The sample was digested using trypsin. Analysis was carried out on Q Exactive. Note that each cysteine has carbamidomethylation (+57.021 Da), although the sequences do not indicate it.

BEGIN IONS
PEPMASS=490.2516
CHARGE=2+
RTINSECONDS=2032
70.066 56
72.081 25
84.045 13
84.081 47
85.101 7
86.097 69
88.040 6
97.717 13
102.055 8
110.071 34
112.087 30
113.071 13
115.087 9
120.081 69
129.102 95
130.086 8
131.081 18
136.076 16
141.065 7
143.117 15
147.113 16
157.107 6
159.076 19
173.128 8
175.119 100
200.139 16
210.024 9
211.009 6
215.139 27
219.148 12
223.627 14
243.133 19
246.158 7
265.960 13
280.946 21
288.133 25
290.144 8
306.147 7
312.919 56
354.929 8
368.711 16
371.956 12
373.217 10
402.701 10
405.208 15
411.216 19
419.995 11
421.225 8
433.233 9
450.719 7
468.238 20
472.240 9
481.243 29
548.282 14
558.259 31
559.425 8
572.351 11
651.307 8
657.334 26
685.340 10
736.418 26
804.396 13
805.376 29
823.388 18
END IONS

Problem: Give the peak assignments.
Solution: 72.081: V immonium, 84.045: E-H2O immonium, 88.040: D immonium, 102.055: E immonium, 112.087: R-NH3 immonium, 120.081: F immonium, 131.081: a2, 141.065: b2-H2O, 157.107: y1-H2O, 159.076: b2, 175.119: y1, 288.133: b3-H2O, 290.144: y2, 306.147: b3, 402.701: y6-NH3++, 405.208: b4, 411.216: y6++, 481.243: p-H2O++, 558.259: y4-NH3, 657.334: y5-NH3, 804.396: y6-NH3, 805.376: b7

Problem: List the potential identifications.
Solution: GTFVERDR (0.90)

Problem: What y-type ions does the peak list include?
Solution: y1, y2 and y6.

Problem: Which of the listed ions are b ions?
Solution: b2, b3, b4 and b7.

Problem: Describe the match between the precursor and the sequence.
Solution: Compared with the calculated m/z (490.2514), the error amounts to +0.4 ppm.

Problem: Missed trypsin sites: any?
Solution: missed=1; after R6.